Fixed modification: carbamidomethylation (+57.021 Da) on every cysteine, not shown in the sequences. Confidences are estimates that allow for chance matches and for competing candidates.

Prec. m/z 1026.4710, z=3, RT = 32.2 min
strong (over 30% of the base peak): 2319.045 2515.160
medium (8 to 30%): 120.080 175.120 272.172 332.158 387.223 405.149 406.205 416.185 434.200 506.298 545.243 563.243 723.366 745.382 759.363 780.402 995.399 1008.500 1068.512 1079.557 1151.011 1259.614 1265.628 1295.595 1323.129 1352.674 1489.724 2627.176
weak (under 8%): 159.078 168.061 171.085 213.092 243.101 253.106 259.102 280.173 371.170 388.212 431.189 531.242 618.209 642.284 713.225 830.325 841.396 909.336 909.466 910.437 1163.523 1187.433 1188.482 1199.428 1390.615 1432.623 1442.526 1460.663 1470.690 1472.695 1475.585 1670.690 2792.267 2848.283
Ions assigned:
immonium F	120.080
b2	159.078
y1	175.120
y2	272.172
b5-18	416.185
GFEP internal	431.189
b5	434.200
b6-18	545.243
b6	563.243
b7-18	642.284
y6	723.366
b8	759.363
y7	780.402
y9	1008.500
y10	1079.557
y21-18^2	1151.011
y11	1265.628
y12	1352.674
y13-17	1472.695
b15	1475.585
y13	1489.724
y21	2319.045
y23	2515.160
y24-17	2627.176
y26	2848.283
ID: SAAGFEPVPECSDGAIHSWAVEGPQPEPR, very high
Modified residues: only the fixed ones | Molecular formula: C134H197N37O45S | Precursor mass error: -2.4 ppm | Backbone bonds with an ion: 15 of 28 | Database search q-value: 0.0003 | Protein: Desmoglein-1 (DSG1, Q02413) | Protein positions: 579-607 | Protein's organism: Homo sapiens | Order taken from the database: S1-A2, G4-F5, P7-V8, P9-A15, V21-E22, P24-E27

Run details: Source species: Cucumis melo var. momordica. Sample conditions: material: phloem sap extracellular vesicles. The digest was prepared with trypsin. Instrument used: TripleTOF 5600.